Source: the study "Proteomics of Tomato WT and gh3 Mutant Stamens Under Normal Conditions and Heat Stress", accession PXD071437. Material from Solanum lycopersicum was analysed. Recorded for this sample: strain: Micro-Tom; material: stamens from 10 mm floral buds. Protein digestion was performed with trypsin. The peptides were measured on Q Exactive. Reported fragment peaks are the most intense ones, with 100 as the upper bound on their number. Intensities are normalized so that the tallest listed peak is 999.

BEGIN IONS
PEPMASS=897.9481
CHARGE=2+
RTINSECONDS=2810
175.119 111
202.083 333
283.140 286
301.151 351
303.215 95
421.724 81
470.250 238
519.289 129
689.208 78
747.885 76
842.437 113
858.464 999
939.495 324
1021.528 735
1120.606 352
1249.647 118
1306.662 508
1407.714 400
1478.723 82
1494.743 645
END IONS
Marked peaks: 175.119: y(1) | 202.083: b(2) | 283.140: b(3)-H2O | 301.151: b(3) | 303.215: y(2) | 519.289: y(4) | 747.885: y(13)²⁺ | 858.464: y(7) | 1021.528: y(8) | 1120.606: y(9) | 1249.647: y(10) | 1306.662: y(11) | 1407.714: y(12) | 1494.743: y(13)
Proposed sequence: NSVSTGEVYPLESEKR
Confidence: confident
Chemical formula: C76H123N21O29 | Theoretical neutral mass: 1793.8796 Da | Explained intensity: 85% | Bond coverage: 11 of 15 | Protein match: 3-isopropylmalate dehydratase (LOC101250813, A0A3Q7GXH5) | Species: Solanum lycopersicum | Measured neutral mass: 1793.882 Da | Order taken from the database: N1-S2, P10-E12, S13-E14